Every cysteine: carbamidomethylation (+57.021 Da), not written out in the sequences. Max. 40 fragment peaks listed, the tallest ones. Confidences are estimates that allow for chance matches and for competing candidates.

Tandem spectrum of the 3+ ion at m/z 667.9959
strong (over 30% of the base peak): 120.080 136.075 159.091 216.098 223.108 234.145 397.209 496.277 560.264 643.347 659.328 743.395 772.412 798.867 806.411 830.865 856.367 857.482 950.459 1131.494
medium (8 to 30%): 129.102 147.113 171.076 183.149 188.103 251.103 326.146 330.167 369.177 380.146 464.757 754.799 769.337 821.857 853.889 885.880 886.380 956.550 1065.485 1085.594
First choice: DHGHLVIVGAFSESGYDAK
Confidence: fairly high
Formula: C89H132N24O29 | Calculated mass: 2000.9592 Da | Precursor mass error: +3.3 ppm | Share of listed intensity explained: 31% | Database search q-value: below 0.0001 | Source protein: protein disulfide-isomerase (TGME49_224060, A0A125YVC1) | Residues: 214-232 | Protein's organism: Toxoplasma gondii | Stretches of unproven order: D1-L5, A10-F11, E13-A18
What each peak is: 147.11 [y1], 769.34 [y7], 856.37 [y8], 1131.49 [y11], 560.26 [b5], 659.33 [b6], 330.17 [b6++], 772.41 [b7], 464.76 [b9++], 129.10 [y1-H2O], 120.08 [immonium F], 136.08 [immonium Y]

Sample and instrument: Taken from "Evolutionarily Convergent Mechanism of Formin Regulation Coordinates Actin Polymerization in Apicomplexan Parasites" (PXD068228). Biological source: Toxoplasma gondii ME49. Digestion of the proteins employed trypsin. Run on Orbitrap Eclipse.